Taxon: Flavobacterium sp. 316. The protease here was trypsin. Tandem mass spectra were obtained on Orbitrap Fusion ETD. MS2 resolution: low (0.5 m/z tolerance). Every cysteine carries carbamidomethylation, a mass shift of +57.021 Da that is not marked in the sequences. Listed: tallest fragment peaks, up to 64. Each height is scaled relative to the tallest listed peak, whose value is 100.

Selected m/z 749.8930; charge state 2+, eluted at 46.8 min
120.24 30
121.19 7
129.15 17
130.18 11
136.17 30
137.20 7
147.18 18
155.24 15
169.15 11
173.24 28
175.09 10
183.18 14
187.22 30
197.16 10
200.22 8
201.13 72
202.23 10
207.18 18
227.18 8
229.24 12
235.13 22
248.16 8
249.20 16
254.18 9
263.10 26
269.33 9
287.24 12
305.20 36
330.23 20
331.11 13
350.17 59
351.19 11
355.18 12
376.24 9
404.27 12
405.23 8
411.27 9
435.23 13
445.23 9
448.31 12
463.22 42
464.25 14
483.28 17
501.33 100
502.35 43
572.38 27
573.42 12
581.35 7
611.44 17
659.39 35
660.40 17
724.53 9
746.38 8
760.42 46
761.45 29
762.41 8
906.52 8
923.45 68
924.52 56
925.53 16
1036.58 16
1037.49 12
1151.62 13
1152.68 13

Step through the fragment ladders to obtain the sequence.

Since the precursor at m/z 749.8930 has charge 2+, its neutral mass is 1497.771 Da.

y series, C-terminal residue first, counted from water plus a proton (19.018):
y1 147.18: +128.16 = K/Q
y2 248.16: +100.98 = T
y3 305.20: +57.04 = G
y4 404.27: +99.07 = V
y5 501.33: +97.06 = P
y6 572.38: +71.05 = A
y7 659.39: +87.01 = S
y8 760.42: +101.03 = T
y9 923.45: +163.03 = Y
y10 1036.58: +113.13 = L/I
y11 1151.62: +115.04 = D
MH+ minus the last y ion: 347.16 = a stretch that the mass alone does not identify

With a proton (1.007) as the starting point, the b ladder from the N-terminus reads:
b2 201.13: +200.12 = tentatively A + E, or L/I + S, or T + V, order unknown
b4 463.22: +262.09 = tentatively D + F, or D + M(+15.99), or M + M, or V + Y, order unknown

b 201.13 plus y 1151.62 differs from the neutral mass plus two protons by 147.04 = F

Result: [200.12]FDLYTSAPVGT(K/Q), incomplete where a mass is shown. L = Leu or Ile.

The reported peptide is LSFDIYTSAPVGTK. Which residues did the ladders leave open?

The gap of 200.12 is LS, calculated 200.116.
Total: 1497.772 Da calculated, 1497.771 Da from the precursor.

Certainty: very strong
Ion assignments:
| m/z | ion |
|---|---|
| 501.33 | y5 |
| 201.13 | b2 |
| 923.45 | y9 |
| 760.42 | y8 |
| 502.35 | y5+i |
| 463.22 | b4 |
| 305.20 | y3 |
| 659.39 | y7 |
| 136.17 | immonium Y |
| 120.24 | immonium F |
| 761.45 | y8+i |
| 173.24 | a2 |
| 572.38 | y6 |
| 330.23 | b3-H2O |
| 147.18 | y1 |
| 129.15 | y1-H2O |
| 660.40 | y7+i |
| 483.28 | y5-H2O |
| 1036.58 | y10 |
| 183.18 | b2-H2O |
| 464.25 | b4+i |
| 435.23 | a4 |
| 1151.62 | y11 |
| 1037.49 | y10+i |
| 573.42 | y6+i |
| 404.27 | y4 |
| 445.23 | b4-H2O |
| 248.16 | y2 |
| 906.52 | y9-NH3 |